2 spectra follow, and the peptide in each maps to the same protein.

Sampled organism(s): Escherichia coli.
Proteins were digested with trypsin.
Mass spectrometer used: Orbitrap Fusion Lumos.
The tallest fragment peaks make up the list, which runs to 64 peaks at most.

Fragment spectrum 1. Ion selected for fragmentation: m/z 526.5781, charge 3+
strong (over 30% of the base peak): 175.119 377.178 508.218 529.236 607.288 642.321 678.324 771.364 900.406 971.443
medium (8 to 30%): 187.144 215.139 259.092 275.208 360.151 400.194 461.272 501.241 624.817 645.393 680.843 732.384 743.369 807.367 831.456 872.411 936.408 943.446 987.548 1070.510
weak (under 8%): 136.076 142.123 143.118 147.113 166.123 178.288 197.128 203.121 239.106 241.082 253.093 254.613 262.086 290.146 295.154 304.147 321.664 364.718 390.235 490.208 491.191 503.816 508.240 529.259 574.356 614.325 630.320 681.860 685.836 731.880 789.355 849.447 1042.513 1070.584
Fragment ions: y1 at 175.119 | internal-EE-H2O at 241.082 | y4²⁺ at 254.613 | internal-EE at 259.092 | y2 at 290.146 | y5²⁺ at 304.147 | b5²⁺ at 321.664 | y3-NH3 at 360.151 | y3 at 377.178 | b3 at 400.194 | y4-H2O at 490.208 | y4-NH3 at 491.191 | a4 at 501.241 | y4 at 508.218 | b4 at 529.236 | y5 at 607.288 | a5 at 614.325 | b5 at 642.321 | y6 at 678.324 | a6 at 743.369 | b6 at 771.364 | y7-H2O at 789.355 | y7 at 807.367 | a7 at 872.411 | b7 at 900.406 | y8 at 936.408 | a8 at 943.446 | b8 at 971.443 | a9 at 1042.513 | b9 at 1070.510
Proposed peptides:
1) RENELEEAVMSDR (prob. 99%)

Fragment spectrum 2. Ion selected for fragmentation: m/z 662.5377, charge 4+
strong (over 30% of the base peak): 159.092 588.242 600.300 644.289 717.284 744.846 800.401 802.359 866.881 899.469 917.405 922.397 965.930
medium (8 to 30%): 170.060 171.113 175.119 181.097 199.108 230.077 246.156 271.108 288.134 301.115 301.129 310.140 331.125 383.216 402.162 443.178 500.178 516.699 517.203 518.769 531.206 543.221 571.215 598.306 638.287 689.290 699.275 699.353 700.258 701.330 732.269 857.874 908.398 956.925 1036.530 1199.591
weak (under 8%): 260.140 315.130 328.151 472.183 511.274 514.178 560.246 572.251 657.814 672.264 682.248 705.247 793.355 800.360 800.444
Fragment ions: Imm-W at 159.092 | internal-PT-CO at 171.113 | y1 at 175.119 | internal-PT-H2O at 181.097 | internal-PT at 199.108 | internal-DN at 230.077 | y2 at 246.156 | a2 at 260.140 | b2 at 288.134 | internal-DNA at 301.115 | internal-YH at 301.129 | internal-EPT-H2O at 310.140 | internal-NAE at 315.130 | internal-EPT at 328.151 | internal-TDN at 331.125 | y3 at 383.216 | internal-TDNA at 402.162 | internal-PTED at 443.178 | b4-NH3 at 500.178 | y4 at 511.274 | b4 at 517.203 | y9²⁺ at 518.769 | a5 at 560.246 | b5-NH3 at 571.215 | b5 at 588.242 | y5 at 598.306 | y10²⁺ at 600.300 | y17³⁺ at 644.289 | y11²⁺ at 657.814 | a6 at 689.290 | b6-H2O at 699.275 | y6 at 699.353 | b6-NH3 at 700.258 | y12²⁺ at 701.330 | b6 at 717.284 | y13²⁺ at 744.846 | y14-H2O²⁺ at 793.355 | y7 at 800.401 | y14²⁺ at 802.359 | y15-H2O²⁺ at 857.874 | y15²⁺ at 866.881 | y8 at 899.469 | y16-H2O²⁺ at 908.398 | y16²⁺ at 917.405 | y17-H2O²⁺ at 956.925 | y17²⁺ at 965.930 | y9 at 1036.530 | y10 at 1199.591
Proposed peptides:
1) WTDNAEPTEDSSDYHVTTSQHAR (prob. 99%)

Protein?
Translation initiation factor IF-2 (infB, P0A706).

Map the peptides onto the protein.
WTDNAEPTEDSSDYHVTTSQHAR (215-237), RENELEEAVMSDR (369-381).

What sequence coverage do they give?
Coverage 4% (36/890 residues).